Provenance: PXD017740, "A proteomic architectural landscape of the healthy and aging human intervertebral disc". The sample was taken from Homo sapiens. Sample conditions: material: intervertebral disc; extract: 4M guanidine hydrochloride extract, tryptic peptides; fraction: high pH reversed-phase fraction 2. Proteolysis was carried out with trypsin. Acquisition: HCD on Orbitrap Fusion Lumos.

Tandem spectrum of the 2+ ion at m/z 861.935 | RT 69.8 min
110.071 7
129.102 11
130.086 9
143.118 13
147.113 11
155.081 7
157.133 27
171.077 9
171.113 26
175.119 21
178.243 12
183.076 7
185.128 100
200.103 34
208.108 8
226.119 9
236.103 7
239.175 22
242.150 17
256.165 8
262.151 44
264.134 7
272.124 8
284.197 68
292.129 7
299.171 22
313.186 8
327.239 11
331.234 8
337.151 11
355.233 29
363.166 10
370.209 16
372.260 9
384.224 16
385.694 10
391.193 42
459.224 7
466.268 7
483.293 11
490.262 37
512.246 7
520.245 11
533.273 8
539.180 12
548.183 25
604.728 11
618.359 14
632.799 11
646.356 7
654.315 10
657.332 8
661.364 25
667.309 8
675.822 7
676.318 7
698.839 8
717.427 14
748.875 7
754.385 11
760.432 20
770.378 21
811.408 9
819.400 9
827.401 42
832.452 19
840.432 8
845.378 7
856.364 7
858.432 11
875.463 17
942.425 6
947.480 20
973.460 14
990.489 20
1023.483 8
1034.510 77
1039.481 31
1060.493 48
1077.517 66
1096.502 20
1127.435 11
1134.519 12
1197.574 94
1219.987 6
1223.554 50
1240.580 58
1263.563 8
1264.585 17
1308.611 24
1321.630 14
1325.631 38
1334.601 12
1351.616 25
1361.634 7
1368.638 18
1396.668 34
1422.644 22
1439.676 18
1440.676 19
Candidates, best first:
  IAVAQYSDDVK[Carbamyl]VESR, fairly confident
Modifications: carbamylation on K11
Molecular formula: C73H119N21O27
Calculated mass: 1721.8584 Da
Explained intensity: 53%
Bonds covered: 13 of 14
Taxon: Homo sapiens
Neutral mass: 1721.855 Da
Order taken from the database: I1-A2
Fragment assignments: int AV-CO 143.12, a2 157.13, int AV 171.11, y1 175.12, b2 185.13, int AQ 200.10, int AVA 242.15, y2 262.15, int QY-CO 264.13, b3 284.20, int QY 292.13, int VAQ 299.17, a4 327.24, b4 355.23, int AQY 363.17, int AVAQ 370.21, y3 391.19, b5-NH3 466.27, b5 483.29, y4 490.26, a6 618.36, b6 646.36, y5 661.36, y11-H2O 2+ 675.82, y11-H2O 2+ isotope 676.32, y6 760.43, y7-NH3 858.43, y7 875.46, y8-NH3 973.46, y8 990.49, y9-NH3 1060.49, y9 1077.52, y10-NH3 1223.55, y10 1240.58, y11-NH3 1351.62, y11 1368.64, y12-NH3 1422.64, y12 1439.68, y12 isotope 1440.68